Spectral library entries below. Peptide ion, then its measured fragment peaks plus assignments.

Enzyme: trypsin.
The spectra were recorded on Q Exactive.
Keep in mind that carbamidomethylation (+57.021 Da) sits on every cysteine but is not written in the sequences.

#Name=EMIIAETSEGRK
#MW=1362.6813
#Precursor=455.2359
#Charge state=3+
m/z, INTENSITY (%), ion
102.056, 7, a1
104.054, 3, imm. M
110.072, 2, 
129.102, 3, y1-H2O
136.076, 3, 
147.113, 2, y1
155.082, 3, 
157.134, 10, int(IA-CO)
167.082, 24, 
171.077, 1, 
173.092, 9, int(AE-CO)
175.120, 1, 
185.093, 12, 
185.129, 11, int(IA)
195.077, 2, 
199.181, 18, int(II-CO)
199.438, 2, 
201.088, 11, int(AE)
213.087, 1, 
215.085, 4, 
217.137, 5, int(MI-CO)
227.176, 5, int(II)
232.142, 2, 
233.096, 13, a2
239.155, 2, 
243.080, 3, b2-H2O
244.166, 3, 
245.132, 2, int(MI)
261.091, 6, b2
288.659, 2, y5++
302.135, 2, int(AET)
314.172, 3, int(IAE)
328.170, 3, 
341.218, 1, 
356.163, 3, b3-H2O
360.236, 10, y3
361.183, 1, 
403.705, 5, y7++
448.217, 3, 
489.279, 9, y4
531.256, 1, 
537.290, 3, 
549.263, 8, 
552.306, 2, y10++
559.288, 2, y5-NH3
576.311, 29, y5
631.326, 2, 
659.349, 7, y6-H2O
665.350, 1, 
677.359, 66, y6
678.305, 5, 
731.332, 2, 
749.344, 12, 
770.380, 5, b7-H2O
788.391, 27, b7
806.402, 32, y7
841.412, 3, 
859.430, 14, y8-H2O
862.426, 1, 
877.439, 100, y8
990.515, 22, y9
//
Assignment confidence: 99%